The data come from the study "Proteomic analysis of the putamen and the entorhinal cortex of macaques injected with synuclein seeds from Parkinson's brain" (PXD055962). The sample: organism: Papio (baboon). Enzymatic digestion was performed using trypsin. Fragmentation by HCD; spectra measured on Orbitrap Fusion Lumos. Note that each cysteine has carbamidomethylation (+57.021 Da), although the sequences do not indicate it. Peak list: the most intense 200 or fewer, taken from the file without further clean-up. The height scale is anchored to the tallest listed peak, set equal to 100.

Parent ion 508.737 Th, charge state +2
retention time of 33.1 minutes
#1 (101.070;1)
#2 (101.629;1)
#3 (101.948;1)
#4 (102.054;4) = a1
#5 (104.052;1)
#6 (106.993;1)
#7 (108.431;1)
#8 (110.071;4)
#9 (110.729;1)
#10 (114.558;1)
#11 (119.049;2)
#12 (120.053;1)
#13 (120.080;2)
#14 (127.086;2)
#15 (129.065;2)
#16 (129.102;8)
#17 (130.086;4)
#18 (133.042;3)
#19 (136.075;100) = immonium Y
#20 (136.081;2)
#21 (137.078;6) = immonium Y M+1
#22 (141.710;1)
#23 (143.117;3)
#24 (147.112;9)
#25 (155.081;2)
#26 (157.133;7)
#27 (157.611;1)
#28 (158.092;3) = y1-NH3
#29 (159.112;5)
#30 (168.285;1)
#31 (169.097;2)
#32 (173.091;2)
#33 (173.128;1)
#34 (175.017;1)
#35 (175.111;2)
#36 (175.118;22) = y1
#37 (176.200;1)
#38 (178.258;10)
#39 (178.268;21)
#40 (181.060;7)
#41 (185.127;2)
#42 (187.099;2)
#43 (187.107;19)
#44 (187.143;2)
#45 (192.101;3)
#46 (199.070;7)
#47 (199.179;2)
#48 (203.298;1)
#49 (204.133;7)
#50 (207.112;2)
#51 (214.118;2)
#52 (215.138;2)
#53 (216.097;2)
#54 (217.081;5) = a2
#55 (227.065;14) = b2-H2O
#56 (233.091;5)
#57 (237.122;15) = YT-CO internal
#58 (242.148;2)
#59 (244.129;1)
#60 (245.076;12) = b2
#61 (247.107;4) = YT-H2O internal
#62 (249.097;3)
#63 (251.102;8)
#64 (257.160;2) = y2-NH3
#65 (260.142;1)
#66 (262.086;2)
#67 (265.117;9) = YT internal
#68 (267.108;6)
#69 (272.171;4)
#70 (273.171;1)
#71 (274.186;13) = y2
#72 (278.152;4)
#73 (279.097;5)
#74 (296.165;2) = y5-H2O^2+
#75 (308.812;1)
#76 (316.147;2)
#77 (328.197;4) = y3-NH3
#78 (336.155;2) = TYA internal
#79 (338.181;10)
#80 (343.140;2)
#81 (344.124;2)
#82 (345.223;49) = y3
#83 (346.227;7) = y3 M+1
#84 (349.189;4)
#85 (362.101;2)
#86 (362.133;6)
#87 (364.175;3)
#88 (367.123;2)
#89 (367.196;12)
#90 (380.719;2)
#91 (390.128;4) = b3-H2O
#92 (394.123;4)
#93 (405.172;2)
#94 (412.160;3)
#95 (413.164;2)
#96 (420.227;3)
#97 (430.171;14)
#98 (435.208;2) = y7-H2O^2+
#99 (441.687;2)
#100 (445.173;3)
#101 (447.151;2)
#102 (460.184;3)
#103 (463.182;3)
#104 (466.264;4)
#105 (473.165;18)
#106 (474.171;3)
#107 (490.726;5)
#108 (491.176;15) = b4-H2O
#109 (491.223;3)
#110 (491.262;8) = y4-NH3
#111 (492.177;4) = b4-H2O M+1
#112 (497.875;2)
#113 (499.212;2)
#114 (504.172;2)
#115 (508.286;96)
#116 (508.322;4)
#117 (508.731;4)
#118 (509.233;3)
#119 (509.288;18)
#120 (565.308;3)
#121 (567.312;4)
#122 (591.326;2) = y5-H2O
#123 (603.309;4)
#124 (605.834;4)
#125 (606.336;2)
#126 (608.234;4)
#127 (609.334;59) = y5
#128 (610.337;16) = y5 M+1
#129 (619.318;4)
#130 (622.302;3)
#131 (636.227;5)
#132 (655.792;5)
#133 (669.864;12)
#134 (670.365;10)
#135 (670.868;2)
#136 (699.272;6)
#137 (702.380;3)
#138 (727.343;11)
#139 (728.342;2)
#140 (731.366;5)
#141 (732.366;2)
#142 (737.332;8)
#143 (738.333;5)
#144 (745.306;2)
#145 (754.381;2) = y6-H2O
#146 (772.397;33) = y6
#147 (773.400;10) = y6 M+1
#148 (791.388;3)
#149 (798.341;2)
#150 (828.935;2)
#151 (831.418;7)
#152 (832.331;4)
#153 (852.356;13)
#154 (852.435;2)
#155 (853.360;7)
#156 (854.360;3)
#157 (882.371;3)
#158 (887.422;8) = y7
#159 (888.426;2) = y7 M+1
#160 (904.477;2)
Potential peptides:
1. EDYTYAVR	secure
Modifications: none
Calculated monoisotopic mass: 1015.4611 Da
Explained intensity: 42%
Backbone bonds with an ion: 6 of 7
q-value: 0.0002
Order not shown by the fragments: T4-Y5
Probably co-isolated: YDDMAAAMK, charge 2, m/z 508.21; its peaks: y1 147.112, y2 278.152, b2 279.097, y3 349.189, b3 394.123, y4 420.227, y6 622.302, y7 737.332, y8 852.356